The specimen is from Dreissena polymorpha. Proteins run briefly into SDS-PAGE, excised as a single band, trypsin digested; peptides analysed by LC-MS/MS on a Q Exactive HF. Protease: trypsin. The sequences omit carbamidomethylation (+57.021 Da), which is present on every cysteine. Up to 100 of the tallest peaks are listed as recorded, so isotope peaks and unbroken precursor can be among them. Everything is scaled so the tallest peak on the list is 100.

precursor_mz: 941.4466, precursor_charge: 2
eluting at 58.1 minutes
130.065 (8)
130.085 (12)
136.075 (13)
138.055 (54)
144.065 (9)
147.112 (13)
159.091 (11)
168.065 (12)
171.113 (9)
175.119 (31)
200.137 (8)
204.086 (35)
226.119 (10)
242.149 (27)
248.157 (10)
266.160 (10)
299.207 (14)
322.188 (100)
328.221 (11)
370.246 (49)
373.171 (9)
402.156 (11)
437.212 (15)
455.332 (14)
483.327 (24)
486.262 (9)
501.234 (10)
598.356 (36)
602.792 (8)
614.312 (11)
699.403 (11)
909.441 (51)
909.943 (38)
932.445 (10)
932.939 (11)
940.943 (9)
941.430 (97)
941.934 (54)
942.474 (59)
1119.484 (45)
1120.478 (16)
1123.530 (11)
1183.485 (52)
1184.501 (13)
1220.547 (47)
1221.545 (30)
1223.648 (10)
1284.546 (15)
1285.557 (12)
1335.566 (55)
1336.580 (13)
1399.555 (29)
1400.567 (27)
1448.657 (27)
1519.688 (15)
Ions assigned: y1 +R 175.119; y2 +F 322.188; y3 +D 437.212; y9 1183.485; y10 +T 1284.546; y11 +D 1399.555; b3 +KGL 299.207; b4 +A 370.246; b5 +I 483.327; b6 +D 598.356; b7 +T 699.403; y9-CH4SO 1119.484; y11-CH4SO 1335.566; y13-CH4SO 1519.688; a5 455.332; parent-CH4SO++ 909.441; parent-H2O++ 932.445; internal GLA 242.149; parent-CH4SO++ M+1 909.943; parent-H2O++ M+1 932.939; y9-CH4SO M+1 1120.478; y10 M+1 1285.557; y11-CH4SO M+1 1336.580; y11 M+1 1400.567
Proposed peptide: KGLAIDTPNLM[Oxidation]CDDFR
Probability: 0.99
Other possibilities: none
Mods: oxidation on M11; Monoisotopic mass: 1880.8761 Da; Precursor mass error: +1.4 ppm; Bonds covered: 8 of 15; Protein match: Asl1-like glycosyl hydrolase catalytic domain-containing protein (DPMN_048443, A0A9D4DA12); Residues whose order the peaks leave open: K1-L3, P8-D13